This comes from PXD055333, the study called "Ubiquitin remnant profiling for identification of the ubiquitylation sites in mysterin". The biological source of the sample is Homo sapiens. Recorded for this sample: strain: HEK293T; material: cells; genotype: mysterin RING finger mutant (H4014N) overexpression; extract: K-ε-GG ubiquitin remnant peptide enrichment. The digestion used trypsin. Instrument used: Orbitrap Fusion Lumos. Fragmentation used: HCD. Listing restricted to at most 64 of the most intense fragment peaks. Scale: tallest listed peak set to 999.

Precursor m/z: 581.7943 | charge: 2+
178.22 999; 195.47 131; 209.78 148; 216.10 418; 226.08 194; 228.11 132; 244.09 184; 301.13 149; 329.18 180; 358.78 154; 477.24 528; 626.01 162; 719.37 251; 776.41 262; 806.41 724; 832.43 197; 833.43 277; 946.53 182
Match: [Acetyl]-SNLSK[GG]GTGSR
Certainty: 90%
Chemical formula: C45H79N17O19
Error: +0.2 ppm
Share of listed intensity explained: 47%
From protein: Cullin-3 (CUL3, Q13618)
Taxon: Homo sapiens
Precursor neutral mass: 1161.574 Da
Stretches of unproven order: S1-N2, G6-R10
Peaks accounted for: 477.24 = y5+ | 719.37 = y6+ | 806.41 = y7+ | 244.09 = b2+ | 226.08 = b2-H2O+ | 216.10 = a2+ | 329.18 = a3+